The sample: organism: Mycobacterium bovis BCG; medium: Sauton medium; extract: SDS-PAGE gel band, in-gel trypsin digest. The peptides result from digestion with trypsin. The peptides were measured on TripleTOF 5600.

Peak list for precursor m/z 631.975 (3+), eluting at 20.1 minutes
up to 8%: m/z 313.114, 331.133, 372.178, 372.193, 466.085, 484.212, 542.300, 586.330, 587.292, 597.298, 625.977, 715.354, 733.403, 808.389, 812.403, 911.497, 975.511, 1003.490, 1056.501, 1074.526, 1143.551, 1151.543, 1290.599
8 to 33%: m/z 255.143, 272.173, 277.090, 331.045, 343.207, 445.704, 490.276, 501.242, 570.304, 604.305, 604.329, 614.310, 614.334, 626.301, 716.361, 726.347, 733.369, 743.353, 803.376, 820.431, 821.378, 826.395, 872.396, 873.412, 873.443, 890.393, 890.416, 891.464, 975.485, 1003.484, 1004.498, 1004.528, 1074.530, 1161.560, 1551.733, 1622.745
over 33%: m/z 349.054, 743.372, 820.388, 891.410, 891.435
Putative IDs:
1) QRDTLEM[Oxidation]IASENFAPR | almost certain
Mods: oxidation on M7 | Elemental formula: C79H128N24O28S | Calculated monoisotopic mass: 1892.9051 Da | Matched intensity: 63% | Cleavages seen: 11 of 15 | Measured neutral mass: 1892.903 Da
Assigned peaks:
- 255.143: y2-NH3+
- 272.173: y2+
- 343.207: y3+
- 372.193: b6++
- 445.704: b7++
- 484.212: b4-NH3+
- 490.276: y4+
- 501.242: b4+
- 586.330: a5+
- 587.292: y5-NH3+
- 597.298: b5-NH3+
- 604.329: y5+
- 614.334: b5+
- 625.977: precursor-H2O+++
- 626.301: precursor-NH3+++
- 715.354: y6-H2O+
- 726.347: b6-NH3+
- 733.369: y6+
- 743.372: b6+
- 803.376: y7-NH3+
- 820.388: y7+
- 872.396: b7-H2O+
- 873.412: y8-H2O+
- 890.393: b7+
- 891.435: y8+
- 1003.490: b8+
- 1004.528: y9+
- 1056.501: b9-H2O+
- 1074.526: b9+
- 1143.551: b10-H2O+
- 1151.543: y10+
- 1161.560: b10+
- 1290.599: b11+
- 1551.733: b13+
- 1622.745: b14+